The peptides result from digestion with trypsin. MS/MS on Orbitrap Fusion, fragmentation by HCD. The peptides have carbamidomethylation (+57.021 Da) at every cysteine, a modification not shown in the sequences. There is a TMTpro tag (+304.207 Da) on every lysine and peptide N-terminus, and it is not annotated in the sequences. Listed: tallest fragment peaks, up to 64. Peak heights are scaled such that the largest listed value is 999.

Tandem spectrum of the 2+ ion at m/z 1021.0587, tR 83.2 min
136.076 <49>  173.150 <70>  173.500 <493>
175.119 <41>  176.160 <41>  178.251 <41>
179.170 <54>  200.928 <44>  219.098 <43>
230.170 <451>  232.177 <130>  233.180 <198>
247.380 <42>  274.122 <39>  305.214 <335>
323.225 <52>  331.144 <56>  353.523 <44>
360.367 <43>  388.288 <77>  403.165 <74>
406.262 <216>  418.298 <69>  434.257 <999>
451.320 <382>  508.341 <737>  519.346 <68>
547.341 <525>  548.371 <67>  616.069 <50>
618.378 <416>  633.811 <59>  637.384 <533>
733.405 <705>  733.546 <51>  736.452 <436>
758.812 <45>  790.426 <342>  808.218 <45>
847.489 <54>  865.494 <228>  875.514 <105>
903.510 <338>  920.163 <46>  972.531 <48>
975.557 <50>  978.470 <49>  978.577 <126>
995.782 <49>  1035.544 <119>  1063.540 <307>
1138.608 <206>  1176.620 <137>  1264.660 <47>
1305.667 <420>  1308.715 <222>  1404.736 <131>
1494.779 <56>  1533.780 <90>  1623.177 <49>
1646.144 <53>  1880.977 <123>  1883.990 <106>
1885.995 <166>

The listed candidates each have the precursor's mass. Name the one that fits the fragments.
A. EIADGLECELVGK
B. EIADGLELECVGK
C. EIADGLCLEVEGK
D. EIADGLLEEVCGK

The answer is C. Number of matched b and y ions: 12 for A, 12 for B, 20 for C and 12 for D.

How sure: 0.99
Assignments: {"internal LC": 274.122, "cleaved tag": 305.214, "internal GLC": 331.144, "internal CLE": 403.165, "a1": 406.262, "b1": 434.257, "y1": 451.320, "y2": 508.341, "a2": 519.346, "b2": 547.341, "b3": 618.378, "y3": 637.384, "b4": 733.405, "y4": 736.452, "b5": 790.426, "y5-H2O": 847.489, "y5": 865.494, "a6": 875.514, "b6": 903.510, "y6": 978.577, "a7": 1035.544, "b7": 1063.540, "y7": 1138.608, "b8": 1176.620, "b9": 1305.667, "y9": 1308.715, "b10": 1404.736, "y11": 1494.779, "b11": 1533.780}